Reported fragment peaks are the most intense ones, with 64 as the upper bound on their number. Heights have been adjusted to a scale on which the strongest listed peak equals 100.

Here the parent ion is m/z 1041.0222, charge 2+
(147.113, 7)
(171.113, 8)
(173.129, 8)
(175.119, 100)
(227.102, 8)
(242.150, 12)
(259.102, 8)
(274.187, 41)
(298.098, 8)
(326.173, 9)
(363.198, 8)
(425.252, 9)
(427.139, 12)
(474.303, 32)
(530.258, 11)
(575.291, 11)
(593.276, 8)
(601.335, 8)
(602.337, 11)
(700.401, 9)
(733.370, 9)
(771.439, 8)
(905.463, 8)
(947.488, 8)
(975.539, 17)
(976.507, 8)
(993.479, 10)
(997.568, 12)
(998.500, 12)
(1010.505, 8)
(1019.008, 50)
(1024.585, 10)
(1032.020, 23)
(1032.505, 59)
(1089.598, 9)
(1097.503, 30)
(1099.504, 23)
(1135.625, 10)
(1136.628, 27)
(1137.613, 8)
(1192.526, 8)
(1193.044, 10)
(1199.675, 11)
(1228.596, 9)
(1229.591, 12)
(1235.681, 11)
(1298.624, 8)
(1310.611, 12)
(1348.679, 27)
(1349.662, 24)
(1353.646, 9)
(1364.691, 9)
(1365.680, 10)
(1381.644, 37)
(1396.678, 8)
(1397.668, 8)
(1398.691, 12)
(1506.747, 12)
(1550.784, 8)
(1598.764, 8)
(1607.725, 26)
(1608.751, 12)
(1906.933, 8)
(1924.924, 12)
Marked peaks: 175.119 is y1 | 326.173 is internal PEV | 474.303 is y4 | 575.291 is b5 | 700.401 is y6 | 733.370 is b7 | 771.439 is y7 | 993.479 is b9 | 1032.020 is parent-H2O++ | 1032.505 is parent-NH3++ | 1310.611 is b11 | 1348.679 is y11 | 1353.646 is a12 | 1381.644 is b12 | 1506.747 is y13 | 1607.725 is b14 | 1906.933 is b17 | 1924.924 is y17
Peptide: RSTMVGTPYWMAPEVVTR, probability 0.90
Mods: none
Chemical formula: C92H145N25O26S2
Monoisotopic mass: 2080.0234 Da
Matched intensity: 42%
Cleavages seen: 8 of 17
Neutral mass: 2080.030 Da

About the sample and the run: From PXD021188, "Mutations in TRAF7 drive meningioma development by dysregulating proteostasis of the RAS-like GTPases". Sampled organism(s): Homo sapiens. Experimental condition: material: primary meningeal cells; extract: tryptic digest, total proteome. Proteins were proteolysed with trypsin. Instrument | Q Exactive HF.